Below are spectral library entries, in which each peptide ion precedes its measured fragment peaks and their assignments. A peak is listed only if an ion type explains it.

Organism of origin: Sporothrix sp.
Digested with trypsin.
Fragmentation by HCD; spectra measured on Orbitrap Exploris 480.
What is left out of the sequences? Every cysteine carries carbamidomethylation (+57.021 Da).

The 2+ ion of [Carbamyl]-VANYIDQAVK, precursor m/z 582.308
129.102 100 y1-H2O
130.087 40 y1-NH3
136.076 98 imm. Y
143.082 78 b1
147.112 64 y1
214.119 29 b2
229.156 49 y2-NH3
445.282 18 y4
560.312 39 y5
673.377 71 y6
836.456 24 y7
1021.531 25 y9
Probability: 85%

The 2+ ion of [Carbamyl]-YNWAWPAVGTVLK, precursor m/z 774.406
129.102 48 y1-H2O
130.086 13 y1-NH3
136.076 100 imm. Y
147.113 33 y1
159.091 84 imm. W
179.082 36 a1
207.077 39 b1
228.136 16 int AVG
268.166 14 int PAV
321.119 66 b2
479.202 22 a3
507.201 31 b3
517.334 15 y5
784.494 100 y8
970.573 47 y9
1041.603 31 y10
Probability: 85%